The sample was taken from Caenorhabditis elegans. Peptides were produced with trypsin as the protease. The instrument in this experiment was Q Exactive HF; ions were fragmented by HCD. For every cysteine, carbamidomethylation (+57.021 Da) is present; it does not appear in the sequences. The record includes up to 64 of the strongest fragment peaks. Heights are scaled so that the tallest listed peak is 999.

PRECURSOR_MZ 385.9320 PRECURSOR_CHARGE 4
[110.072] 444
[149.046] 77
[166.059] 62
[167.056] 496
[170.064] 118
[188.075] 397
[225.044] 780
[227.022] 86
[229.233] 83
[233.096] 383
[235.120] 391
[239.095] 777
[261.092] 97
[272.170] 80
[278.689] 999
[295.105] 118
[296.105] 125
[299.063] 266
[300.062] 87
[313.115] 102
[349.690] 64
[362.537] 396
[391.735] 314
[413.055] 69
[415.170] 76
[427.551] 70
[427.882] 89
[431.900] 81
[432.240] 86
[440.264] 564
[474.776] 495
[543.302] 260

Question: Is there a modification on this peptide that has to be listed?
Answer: Yes. Reportable: phosphorylation on S5.

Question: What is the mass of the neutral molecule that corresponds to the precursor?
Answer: The value is 1539.699 Da, the product of (m/z − 1.00728) and 4.

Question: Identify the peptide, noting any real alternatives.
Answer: MEPHS[Phospho]PPEKRPR - very strong, 99%

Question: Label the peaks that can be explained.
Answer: [(110.072, "imm H"), (233.096, "a2"), (235.120, "internal PH"), (261.092, "b2"), (272.170, "y2"), (278.689, "y4²⁺"), (391.735, "y6²⁺"), (427.551, "y10³⁺"), (427.882, "y10³⁺ M+1"), (440.264, "y7²⁺"), (474.776, "y8-H3PO4²⁺"), (543.302, "y9-H3PO4²⁺")]